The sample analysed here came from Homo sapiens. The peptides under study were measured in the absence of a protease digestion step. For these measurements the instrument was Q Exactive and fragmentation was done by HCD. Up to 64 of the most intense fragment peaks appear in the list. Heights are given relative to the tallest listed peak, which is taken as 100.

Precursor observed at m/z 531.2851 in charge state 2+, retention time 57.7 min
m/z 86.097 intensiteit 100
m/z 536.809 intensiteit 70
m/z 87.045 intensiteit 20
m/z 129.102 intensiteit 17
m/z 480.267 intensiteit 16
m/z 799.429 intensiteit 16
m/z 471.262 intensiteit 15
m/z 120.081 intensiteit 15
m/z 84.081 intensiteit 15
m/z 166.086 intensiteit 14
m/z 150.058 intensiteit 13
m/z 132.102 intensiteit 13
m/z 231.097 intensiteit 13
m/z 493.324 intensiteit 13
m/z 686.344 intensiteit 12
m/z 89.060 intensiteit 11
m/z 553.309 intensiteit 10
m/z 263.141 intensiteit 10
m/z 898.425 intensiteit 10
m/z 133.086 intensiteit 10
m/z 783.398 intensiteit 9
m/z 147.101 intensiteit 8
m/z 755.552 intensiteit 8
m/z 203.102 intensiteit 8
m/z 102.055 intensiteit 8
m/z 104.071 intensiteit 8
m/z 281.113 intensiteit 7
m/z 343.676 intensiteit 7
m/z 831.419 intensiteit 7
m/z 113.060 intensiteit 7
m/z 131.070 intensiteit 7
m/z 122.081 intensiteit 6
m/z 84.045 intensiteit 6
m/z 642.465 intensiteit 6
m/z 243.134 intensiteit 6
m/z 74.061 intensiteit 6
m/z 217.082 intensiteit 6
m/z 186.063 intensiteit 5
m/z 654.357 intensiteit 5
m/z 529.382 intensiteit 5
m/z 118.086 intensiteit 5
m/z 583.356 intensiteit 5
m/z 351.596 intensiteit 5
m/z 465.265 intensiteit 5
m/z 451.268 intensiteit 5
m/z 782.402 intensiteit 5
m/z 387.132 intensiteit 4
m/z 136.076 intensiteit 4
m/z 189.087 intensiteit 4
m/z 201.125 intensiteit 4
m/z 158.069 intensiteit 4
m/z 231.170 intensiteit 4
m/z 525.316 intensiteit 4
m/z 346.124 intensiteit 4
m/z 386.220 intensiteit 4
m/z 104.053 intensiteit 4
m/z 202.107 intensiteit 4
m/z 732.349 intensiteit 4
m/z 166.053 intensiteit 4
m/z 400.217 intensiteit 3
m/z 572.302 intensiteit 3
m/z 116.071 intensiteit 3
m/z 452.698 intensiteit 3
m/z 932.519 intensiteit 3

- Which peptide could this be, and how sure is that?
  SEKQVNILM
Confidence: high
Alternative assignments: nothing close

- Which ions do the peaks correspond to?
  84.045 (immonium E-H2O) | 84.081 (immonium K-NH3) | 86.097 (immonium L/I) | 102.055 (immonium E) | 104.053 (immonium M) | 150.058 (y1) | 189.087 (a2) | 217.082 (b2) | 263.141 (y2) | 343.676 (b6^2) | 400.217 (b7^2) | 572.302 (b5) | 686.344 (b6) | 782.402 (b7-NH3) | 799.429 (b7)